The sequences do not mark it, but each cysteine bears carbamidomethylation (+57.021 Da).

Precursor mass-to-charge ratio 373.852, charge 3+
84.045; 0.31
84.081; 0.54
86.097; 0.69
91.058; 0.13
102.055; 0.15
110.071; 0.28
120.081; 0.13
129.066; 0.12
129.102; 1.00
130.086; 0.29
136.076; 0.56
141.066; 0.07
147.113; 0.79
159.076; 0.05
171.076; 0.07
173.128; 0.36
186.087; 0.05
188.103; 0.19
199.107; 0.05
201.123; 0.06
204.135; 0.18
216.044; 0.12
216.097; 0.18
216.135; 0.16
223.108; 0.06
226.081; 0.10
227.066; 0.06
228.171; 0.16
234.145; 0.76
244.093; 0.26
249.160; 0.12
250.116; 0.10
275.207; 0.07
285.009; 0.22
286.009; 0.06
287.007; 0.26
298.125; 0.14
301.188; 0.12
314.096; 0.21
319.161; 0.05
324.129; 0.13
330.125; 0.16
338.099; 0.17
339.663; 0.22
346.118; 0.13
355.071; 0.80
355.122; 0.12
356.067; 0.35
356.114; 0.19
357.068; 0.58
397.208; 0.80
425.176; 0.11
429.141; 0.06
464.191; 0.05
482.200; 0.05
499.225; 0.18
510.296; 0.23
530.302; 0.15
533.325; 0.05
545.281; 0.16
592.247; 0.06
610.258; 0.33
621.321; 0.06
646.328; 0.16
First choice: GEHTGQLYSK
Confidence: high
Molecular formula: C48H74N14O17; Share of listed intensity explained: 51%; Cleavages seen: 7 of 9; Taxon: Homo sapiens; Precursor neutral mass: 1118.534 Da; Order taken from the database: G1-H3
Assigned peaks: [(84.045, "imm E-H2O"), (84.081, "imm K-NH3"), (86.097, "imm L/I"), (102.055, "imm E"), (110.071, "imm H"), (129.102, "y1-H2O+"), (130.086, "y1-NH3+"), (136.076, "imm Y"), (147.113, "y1+"), (159.076, "a2+"), (199.107, "y3++"), (216.135, "y2-H2O+"), (234.145, "y2+"), (324.129, "b3+"), (397.208, "y3+"), (425.176, "b4+"), (464.191, "b5-H2O+"), (482.200, "b5+"), (510.296, "y4+"), (592.247, "b6-H2O+"), (610.258, "b6+"), (621.321, "y5-NH3+")]

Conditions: The sample was obtained from Homo sapiens. Sample conditions: material: depleted plasma; time: baseline; treatment: none (pre-treatment); clinical group: axial spondyloarthritis, responder. Digestion was done with trypsin. Acquisition was done on Q Exactive HF.